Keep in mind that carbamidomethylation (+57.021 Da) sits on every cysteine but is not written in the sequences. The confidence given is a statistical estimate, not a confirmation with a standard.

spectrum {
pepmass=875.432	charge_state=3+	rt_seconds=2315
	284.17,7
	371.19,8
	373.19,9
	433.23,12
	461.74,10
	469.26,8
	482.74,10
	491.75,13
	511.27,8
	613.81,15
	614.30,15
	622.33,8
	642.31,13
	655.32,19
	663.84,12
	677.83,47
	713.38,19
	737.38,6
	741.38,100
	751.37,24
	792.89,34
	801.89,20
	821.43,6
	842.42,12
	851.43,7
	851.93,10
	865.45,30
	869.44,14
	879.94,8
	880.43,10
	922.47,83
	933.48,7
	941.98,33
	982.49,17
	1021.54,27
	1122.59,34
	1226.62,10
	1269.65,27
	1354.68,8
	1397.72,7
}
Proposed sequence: YRGQHVPGSPFQFTVGPLGEGGAHK via the M+1 peak
P(correct): 90%
Close rivals: -
Mods: none | Elemental formula: C119H175N35O33 | Calculated monoisotopic mass: 2622.3092 Da | Matched intensity: 95%
Peak assignments: 741.38 b6 | 922.47 y10 | 677.83 b12++ | 1122.59 y12 | 792.89 b14-H2O++ | 941.98 y19++ | 865.45 y9 | 1269.65 y13 | 1021.54 y11 | 751.37 b13++ | 801.89 b14++ | 713.38 a6 | 655.32 y7 | 982.49 b9 | 613.81 b11++ | 869.44 precursor-NH3+++ | 642.31 b5 | 491.75 b9++ | 433.23 y9++ | 842.42 b15-H2O++ | 482.74 b9-H2O++ | 461.74 y10++ | 880.43 b16++ iso1 | 1226.62 b11 | 851.93 b15++ iso1 | 373.19 int. PFQ | 371.19 b6++ | 879.94 b16++ | 511.27 y11++ | 469.26 y5 | 1354.68 b12 | 284.17 y2 | 1397.72 y14 | 933.48 y19-NH3++ | 851.43 b15++ | 821.43 y16++

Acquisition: Sample: Homo sapiens. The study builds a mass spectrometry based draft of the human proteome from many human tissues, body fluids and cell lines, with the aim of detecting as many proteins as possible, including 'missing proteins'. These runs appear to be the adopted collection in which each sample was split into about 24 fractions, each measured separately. Protease: trypsin. How were the ions fragmented? By HCD.